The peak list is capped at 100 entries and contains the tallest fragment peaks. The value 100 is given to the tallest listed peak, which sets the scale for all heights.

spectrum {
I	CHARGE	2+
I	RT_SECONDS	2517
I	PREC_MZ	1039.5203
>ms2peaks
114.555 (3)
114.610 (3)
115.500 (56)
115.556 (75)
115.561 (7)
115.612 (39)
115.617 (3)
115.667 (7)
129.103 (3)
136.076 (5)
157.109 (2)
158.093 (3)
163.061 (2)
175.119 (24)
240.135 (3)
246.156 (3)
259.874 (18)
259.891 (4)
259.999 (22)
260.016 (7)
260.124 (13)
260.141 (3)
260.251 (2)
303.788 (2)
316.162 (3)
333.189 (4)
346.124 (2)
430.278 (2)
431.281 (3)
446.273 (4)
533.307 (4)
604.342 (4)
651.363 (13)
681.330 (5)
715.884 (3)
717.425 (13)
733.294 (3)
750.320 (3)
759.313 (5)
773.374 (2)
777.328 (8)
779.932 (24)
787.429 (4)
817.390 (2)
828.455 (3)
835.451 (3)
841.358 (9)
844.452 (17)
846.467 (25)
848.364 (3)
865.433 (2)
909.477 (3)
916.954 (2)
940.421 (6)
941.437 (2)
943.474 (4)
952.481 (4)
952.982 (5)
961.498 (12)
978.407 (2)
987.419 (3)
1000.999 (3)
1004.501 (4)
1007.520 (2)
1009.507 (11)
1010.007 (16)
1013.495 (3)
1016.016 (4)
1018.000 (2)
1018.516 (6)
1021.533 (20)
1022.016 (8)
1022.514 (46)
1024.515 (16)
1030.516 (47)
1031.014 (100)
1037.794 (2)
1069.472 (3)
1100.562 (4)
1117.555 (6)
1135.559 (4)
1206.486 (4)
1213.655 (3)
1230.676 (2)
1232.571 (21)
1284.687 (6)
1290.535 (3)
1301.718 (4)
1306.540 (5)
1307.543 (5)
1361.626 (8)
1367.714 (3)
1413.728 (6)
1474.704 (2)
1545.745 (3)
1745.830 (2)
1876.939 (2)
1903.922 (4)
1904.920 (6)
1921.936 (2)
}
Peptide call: SSSEEKEALRDEIASLSAR
Probability correct: 99%
Modifications: none
Molecular formula: C84H144N26O35
Error: -1.3 ppm
Explained intensity: 44%
Cleavages seen: 14 of 18
Neutral mass: 2077.026 Da
Order taken from the database: S1-E4, L9-R10
Identified fragments: y1 +R (175.119); y2 +A (246.156); y3 +S (333.189); y4 +L (446.273); y5 +S (533.307); y6 +A (604.342); y7 +I (717.425); y8 +E (846.467); y9 +D (961.498); y11 +LR (1230.676); y12 +A (1301.718); y12^2 (651.363); y13^2 +E (715.884); y14^2 +K (779.932); y15^2 +E (844.452); b7 (777.328); b8 +A (848.364); b10 +LR (1117.555); b11 +D (1232.571); b12 +E (1361.626); b13 +I (1474.704); b14 +A (1545.745); b14^2 (773.374); b17^2 +SLS (916.954); b18 +A (1903.922); y1-H2O (157.109); y1-NH3 (158.093); y3-NH3 (316.162); y8-H2O (828.455); y10-NH3 (1100.562); y11-NH3 (1213.655); y12-NH3 (1284.687); y13-NH3 (1413.728); y15-H2O^2 (835.451); b7-H2O (759.313); prec-H2O^2 (1030.516); prec-NH3^2 (1031.014); int. SEE (346.124); b18 M+1 (1904.920)

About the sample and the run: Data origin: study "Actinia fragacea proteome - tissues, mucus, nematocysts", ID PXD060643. Organism of origin: Actinia fragacea. The sample: extract: SDT buffer protein extract, trypsin digest. Digestion was done with trypsin. MS2 spectra: HCD, acquired on Q Exactive HF.